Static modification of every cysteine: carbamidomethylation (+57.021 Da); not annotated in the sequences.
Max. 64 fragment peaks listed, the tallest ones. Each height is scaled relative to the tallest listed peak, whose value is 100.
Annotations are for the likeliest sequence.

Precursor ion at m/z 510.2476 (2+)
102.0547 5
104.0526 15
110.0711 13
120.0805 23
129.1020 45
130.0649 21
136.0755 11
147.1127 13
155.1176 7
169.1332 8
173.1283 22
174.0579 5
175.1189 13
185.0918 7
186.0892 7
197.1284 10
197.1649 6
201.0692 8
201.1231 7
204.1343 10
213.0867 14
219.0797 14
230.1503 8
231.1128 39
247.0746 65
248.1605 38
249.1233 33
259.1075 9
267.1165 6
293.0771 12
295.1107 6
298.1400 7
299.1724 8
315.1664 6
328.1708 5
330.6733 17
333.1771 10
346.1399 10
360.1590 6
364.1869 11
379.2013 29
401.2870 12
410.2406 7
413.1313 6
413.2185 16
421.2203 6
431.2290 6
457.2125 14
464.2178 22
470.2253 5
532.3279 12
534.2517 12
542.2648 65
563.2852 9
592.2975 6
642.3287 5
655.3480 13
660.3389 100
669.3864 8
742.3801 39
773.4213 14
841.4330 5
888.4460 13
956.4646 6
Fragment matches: [(102.0547, "immonium E"), (104.0526, "immonium M"), (129.1020, "y1-H2O"), (147.1127, "y1"), (204.1343, "y2"), (219.0797, "a2"), (247.0746, "b2"), (315.1664, "y3-H2O"), (328.1708, "internal-PVM"), (330.6733, "y6^2"), (333.1771, "y3"), (360.1590, "b3"), (457.2125, "b4"), (464.2178, "y4"), (563.2852, "y5"), (642.3287, "y6-H2O"), (660.3389, "y6"), (773.4213, "y7"), (888.4460, "y8")]
Ranked matches:
#1 MDIPVMEGK (almost certain, 99%)
Formula: C43H74N10O14S2
Monoisotopic mass: 1018.4827 Da
Precursor mass error: -2.1 ppm
Intensity explained: 38%
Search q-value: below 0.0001
Source protein: Putative monooxygenase p33MONOX (KIAA1191, Q96A73)
Protein's organism: Homo sapiens
Measured neutral mass: 1018.481 Da
Residues the ladder does not order: none

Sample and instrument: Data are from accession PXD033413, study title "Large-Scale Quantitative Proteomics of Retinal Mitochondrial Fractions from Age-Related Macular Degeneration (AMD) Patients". The biological source of the sample is Homo sapiens. Experimental condition: material: retinal pigment epithelium, organelle-enriched fraction; clinical group: early AMD (Minnesota Grading System stage 2). The protein sample was treated with trypsin for digestion. Measured on Orbitrap Fusion Lumos.